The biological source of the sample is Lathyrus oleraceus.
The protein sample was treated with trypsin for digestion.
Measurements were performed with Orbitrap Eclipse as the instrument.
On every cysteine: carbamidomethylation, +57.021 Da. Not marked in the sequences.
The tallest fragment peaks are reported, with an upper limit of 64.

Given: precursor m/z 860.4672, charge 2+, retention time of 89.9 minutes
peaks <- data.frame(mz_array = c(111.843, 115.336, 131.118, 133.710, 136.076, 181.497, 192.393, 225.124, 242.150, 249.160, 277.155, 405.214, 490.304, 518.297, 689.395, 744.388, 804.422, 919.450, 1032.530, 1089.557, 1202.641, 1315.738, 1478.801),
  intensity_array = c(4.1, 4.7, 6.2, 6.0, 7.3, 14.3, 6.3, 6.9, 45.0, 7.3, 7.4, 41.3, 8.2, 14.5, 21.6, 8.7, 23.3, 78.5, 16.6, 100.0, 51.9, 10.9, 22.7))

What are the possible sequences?
LQYLLGIN(deam)DSTAAALR - very strong

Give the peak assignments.
m/z 136.076: Y immonium
m/z 225.124: b2-NH3
m/z 242.150: b2
m/z 249.160: YL-CO internal
m/z 277.155: YL internal
m/z 405.214: b3
m/z 490.304: a4
m/z 518.297: b4
m/z 689.395: y7
m/z 804.422: y8
m/z 919.450: y9
m/z 1032.530: y10
m/z 1089.557: y11
m/z 1202.641: y12